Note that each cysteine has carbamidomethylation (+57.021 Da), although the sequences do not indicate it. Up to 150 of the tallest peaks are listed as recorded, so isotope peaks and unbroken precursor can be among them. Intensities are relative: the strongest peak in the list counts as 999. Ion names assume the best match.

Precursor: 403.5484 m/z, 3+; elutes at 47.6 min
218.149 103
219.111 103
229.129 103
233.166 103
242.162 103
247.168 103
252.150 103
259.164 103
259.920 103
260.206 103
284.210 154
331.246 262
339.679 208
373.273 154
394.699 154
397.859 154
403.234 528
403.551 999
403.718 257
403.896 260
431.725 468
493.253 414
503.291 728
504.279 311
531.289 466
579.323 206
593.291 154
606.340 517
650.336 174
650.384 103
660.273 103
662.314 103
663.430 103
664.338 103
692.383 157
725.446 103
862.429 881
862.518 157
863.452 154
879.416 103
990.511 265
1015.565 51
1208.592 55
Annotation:
* 218.149 = y2 +AK
* 503.291 = y5 +GDL
* 862.429 = y8 +PDF
* 431.725 = y8 2+
* 990.511 = y9 +K
* 531.289 = y10 2+ +A
* 219.111 = b2 +FA
* 403.551 = parent 3+
Sequence: FAKPDFGDLAK, secure
Chemical formula: C57H85N13O16
Error: -0.3 ppm
Share of listed intensity explained: 40%
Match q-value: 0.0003
Organism: Oncorhynchus mykiss
Observed mass: 1207.623 Da

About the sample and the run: Organism of origin: Oncorhynchus mykiss. Recorded for this sample: material: posterior intestinal mucosa; treatment: Yersinia ruckeri biotype 1 (CSF007-82) bath exposure; time: 3 days post exposure; extract: FASP tryptic digest. Peptides were produced with trypsin as the protease. These spectra were measured on TripleTOF 5600.